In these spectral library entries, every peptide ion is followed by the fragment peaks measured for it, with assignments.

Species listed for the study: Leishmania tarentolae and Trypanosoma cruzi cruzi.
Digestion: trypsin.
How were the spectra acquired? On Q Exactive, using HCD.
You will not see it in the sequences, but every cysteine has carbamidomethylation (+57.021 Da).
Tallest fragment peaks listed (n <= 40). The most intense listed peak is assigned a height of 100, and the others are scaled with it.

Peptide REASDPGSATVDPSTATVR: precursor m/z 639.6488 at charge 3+
155.0814 : 15 = int(PG) | 173.0925 : 18 = int(AT) | 173.1287 : 10 = int(TV-CO) | 175.1190 : 11 = y1 | 183.0766 : 11 = int(EA-H2O) | 185.0920 : 5 = int(PS) | 201.0871 : 6 = int(EA) | 201.1240 : 5 = int(TV) | 224.1028 : 7 = int(PGS-H2O) | 242.1132 : 11 = int(PGS) |
267.1171 : 6 | 270.1081 : 7 = int(DPG) | 295.1406 : 5 | 316.1491 : 6 = int(TVD) | 339.1288 : 5 | 366.2058 : 8 = y7++ | 391.6764 : 5 = b8-H2O++ | 396.1894 : 6 | 444.2581 : 19 | 446.2723 : 5 = y4 |
477.7175 : 5 = b10-H2O++ | 513.2548 : 5 | 547.3162 : 6 = y5 | 559.2473 : 56 = b5 | 628.2921 : 12 | 634.3541 : 12 = y6 | 709.3751 : 5 | 713.3072 : 13 | 731.4052 : 100 = y7 | 757.9014 : 17 |
782.3431 : 14 = b8-H2O | 800.3530 : 14 = b8 | 846.4318 : 45 = y8 | 871.3890 : 15 = b9 | 887.5064 : 14 | 945.5005 : 13 = y9 | 954.4285 : 19 = b10-H2O | 972.4374 : 8 = b10 | 1046.5486 : 8 = y10 | 1186.5271 : 5 = b12
Certainty: high

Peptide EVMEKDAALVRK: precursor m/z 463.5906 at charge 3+
101.0714 : 17 | 102.0554 : 10 = a1 | 104.0532 : 34 = imm(M) | 110.0716 : 29 | 129.1025 : 52 = y1-H2O | 130.0862 : 11 = y1-NH3 | 136.0759 : 78 | 147.1129 : 12 = y1 | 155.1181 : 11 | 182.1290 : 21 |
183.1131 : 100 | 185.1651 : 20 | 187.1443 : 14 | 200.1395 : 23 | 201.1235 : 57 = a2 | 210.1240 : 11 | 211.1079 : 13 = b2-H2O | 212.1024 : 9 | 237.1232 : 11 | 240.1339 : 12 |
261.0905 : 9 | 274.1874 : 10 | 303.2141 : 9 = y2 | 329.1698 : 12 | 387.2734 : 9 | 402.2827 : 37 = y3 | 449.2363 : 18 | 450.7852 : 14 = y8++ | 457.9127 : 13 = p-NH3+++ | 500.2637 : 13 |
515.3688 : 38 = y4 | 520.2729 : 24 | 580.8274 : 19 = y10++ | 586.4028 : 22 = y5 | 657.3304 : 29 | 657.4401 : 14 = y6 | 714.3143 : 18 = b6-H2O | 715.3707 : 9 | 772.4682 : 24 = y7 | 785.3652 : 13
Certainty: high